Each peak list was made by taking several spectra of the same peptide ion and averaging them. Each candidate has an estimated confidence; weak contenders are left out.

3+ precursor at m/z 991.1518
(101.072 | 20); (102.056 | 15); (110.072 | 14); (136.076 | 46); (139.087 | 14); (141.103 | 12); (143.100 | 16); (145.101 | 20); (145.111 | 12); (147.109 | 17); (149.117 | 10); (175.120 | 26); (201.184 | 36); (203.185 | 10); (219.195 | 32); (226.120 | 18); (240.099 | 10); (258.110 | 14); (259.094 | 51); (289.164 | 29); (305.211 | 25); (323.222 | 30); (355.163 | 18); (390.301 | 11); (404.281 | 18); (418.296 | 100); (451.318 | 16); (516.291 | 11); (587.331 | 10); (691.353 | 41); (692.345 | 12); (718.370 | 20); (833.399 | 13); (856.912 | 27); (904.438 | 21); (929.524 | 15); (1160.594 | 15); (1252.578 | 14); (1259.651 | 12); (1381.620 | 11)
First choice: [+304.2054]-LPLGDEYQEQLESNFADMANIGGR [probable, 90%]
Calculated mass: 2970.4336 Da
Source protein: Cytosol aminopeptidase (pepA, P68767)
Residues: 420-443
Order taken from the database: P2-E6, Y7-L11, S13-F15, N20-I21
Peak labels:
- b_1, 418.296
- immonium Y, 136.076
- y_3, 289.164
- y_1, 175.120
- cleaved tag, 305.211
- y_9, 904.438
- y_7, 718.370
- immonium Q, 101.072
- b_6, 929.524
- immonium E, 102.056
- y_12, 1252.578
- y_8, 833.399
- y_13, 1381.620
- a_1, 390.301
- y_5, 516.291
- y_6, 587.331

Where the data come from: The origin of the sample is Escherichia coli. Ions fragmented via HCD.